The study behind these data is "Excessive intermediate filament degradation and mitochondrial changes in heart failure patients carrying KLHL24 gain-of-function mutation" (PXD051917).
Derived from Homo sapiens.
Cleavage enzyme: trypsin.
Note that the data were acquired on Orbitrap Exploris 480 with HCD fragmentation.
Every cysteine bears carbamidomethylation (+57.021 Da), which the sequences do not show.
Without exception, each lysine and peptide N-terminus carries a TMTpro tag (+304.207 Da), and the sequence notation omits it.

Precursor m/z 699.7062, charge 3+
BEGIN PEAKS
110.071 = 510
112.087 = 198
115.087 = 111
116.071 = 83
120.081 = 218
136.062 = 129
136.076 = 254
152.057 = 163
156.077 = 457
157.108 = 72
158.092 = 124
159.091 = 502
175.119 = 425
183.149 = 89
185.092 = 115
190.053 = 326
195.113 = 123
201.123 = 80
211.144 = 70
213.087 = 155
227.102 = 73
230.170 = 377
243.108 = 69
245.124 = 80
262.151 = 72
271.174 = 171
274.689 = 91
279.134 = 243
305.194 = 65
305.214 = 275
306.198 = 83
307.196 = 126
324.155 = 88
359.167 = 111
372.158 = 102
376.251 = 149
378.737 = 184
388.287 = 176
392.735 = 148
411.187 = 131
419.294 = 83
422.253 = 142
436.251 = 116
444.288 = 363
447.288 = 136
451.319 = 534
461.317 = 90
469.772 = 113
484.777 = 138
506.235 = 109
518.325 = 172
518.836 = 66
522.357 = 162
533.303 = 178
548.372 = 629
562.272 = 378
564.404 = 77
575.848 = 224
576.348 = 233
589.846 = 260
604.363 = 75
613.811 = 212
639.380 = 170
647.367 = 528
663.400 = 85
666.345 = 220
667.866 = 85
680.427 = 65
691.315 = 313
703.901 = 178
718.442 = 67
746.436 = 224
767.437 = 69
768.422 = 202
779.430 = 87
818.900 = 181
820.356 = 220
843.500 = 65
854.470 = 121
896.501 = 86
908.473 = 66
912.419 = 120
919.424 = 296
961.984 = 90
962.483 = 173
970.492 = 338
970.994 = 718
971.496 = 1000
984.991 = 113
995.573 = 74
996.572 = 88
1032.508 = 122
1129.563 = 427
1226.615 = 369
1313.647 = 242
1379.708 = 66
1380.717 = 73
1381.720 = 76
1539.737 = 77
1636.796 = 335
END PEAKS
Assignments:
175.119,y1
262.151,y2
562.272,y4
691.315,y5
820.356,y6
919.424,y7
1032.508,y8
1129.563,y9
1226.615,y10
613.811,y10^2
1313.647,y11
1539.737,y13
1636.796,y14
818.900,y14^2
461.317,b1
392.735,b4^2
436.251,b5^2
484.777,b6^2
533.303,b7^2
589.846,b8^2
639.380,b9^2
703.901,b10^2
768.422,b11^2
157.108,y1-18
158.092,y1-17
245.124,y2-17
359.167,y3-17
271.174,b2-17^2
767.437,b4-17
854.470,b5-17
324.155,int PPE
411.187,int PPES
112.087,imm. R-17
159.091,imm. W
305.214,intact tag
Candidate: RPPESPPIVEEWNSR
Estimated confidence: very strong, 99%
Mods: only the fixed ones | Molecular formula: C87[13C]7H146N24[15N]2O28 | Mass error: -0.4 ppm | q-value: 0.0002 | Neutral mass: 2096.097 Da | Residues the ladder does not order: P3-E4, W12-N13